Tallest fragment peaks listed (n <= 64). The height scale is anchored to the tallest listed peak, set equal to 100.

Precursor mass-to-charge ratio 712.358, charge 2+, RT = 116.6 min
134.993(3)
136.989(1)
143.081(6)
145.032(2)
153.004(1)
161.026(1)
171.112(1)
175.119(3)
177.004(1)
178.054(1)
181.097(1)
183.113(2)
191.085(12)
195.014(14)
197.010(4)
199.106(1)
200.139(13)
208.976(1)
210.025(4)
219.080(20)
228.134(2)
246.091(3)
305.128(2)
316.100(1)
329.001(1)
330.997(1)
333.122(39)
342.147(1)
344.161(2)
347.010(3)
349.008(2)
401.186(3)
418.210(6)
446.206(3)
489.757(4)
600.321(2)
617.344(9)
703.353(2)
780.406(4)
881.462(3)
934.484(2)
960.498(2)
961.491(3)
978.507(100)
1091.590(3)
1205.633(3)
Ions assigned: 175.119 [y1 +R], 617.344 [y5], 780.406 [y6 +Y], 881.462 [y7 +T], 978.507 [y8 +P], 489.757 [y8++], 1091.590 [y9 +I], 1205.633 [y10 +N], 219.080 [b2 +SM], 333.122 [b3 +N], 446.206 [b4 +I], 600.321 [y5-NH3], 960.498 [y8-H2O], 316.100 [b3-NH3], 191.085 [a2], 305.128 [a3], 418.210 [a4], 703.353 [prec-H2O++], 171.112 [int(PT-CO)], 181.097 [int(PT-H2O)], 199.106 [int(PT)], 200.139 [int(NI-CO)], 228.134 [int(NI)], 246.091 [int(MN)]
Candidates, best first:
  SMNIPTYPMLTR | very high
Bond coverage: 7 of 11; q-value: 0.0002

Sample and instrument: Species in the dataset: Leishmania tarentolae and Trypanosoma cruzi cruzi. enzyme=trypsin. The instrument was Q Exactive.